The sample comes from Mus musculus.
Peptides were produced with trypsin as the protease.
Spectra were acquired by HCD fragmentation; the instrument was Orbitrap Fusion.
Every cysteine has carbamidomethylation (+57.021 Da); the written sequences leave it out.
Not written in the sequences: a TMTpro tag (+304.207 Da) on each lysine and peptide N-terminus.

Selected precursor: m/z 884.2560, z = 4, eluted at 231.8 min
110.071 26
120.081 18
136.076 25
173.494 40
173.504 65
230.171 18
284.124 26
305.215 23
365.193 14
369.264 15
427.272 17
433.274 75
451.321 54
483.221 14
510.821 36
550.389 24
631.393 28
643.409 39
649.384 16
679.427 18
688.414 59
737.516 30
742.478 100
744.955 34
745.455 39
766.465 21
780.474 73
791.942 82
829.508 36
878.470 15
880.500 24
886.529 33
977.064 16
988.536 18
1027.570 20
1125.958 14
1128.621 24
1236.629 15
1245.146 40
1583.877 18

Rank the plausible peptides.
KPADLQNLAPGTHPPFITFNSEVK (confidence 99%)

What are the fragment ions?
451.321 (y1) | 550.389 (y2) | 679.427 (y3) | 766.465 (y4) | 880.500 (y5) | 1027.570 (y6) | 1128.621 (y7) | 791.942 (y11^2+) | 737.516 (b1) | 369.264 (b1^2+) | 510.821 (b4^2+) | 631.393 (b6^2+) | 688.414 (b7^2+) | 744.955 (b8^2+) | 780.474 (b9^2+) | 284.124 (int PAD) | 110.071 (imm. H) | 120.081 (imm. F) | 305.215 (cleaved tag) | 745.455 (b8^2+ 13C)

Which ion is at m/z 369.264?
Identity of m/z 369.264: b1^2+ - the first residue (K), charge 2+.

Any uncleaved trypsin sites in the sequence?
None present.

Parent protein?
Chloride intracellular channel protein 4 (Clic4, Q9QYB1), residues 62 to 85.

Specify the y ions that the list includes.
y1, y2, y3, y4, y5, y6, y7 and y11.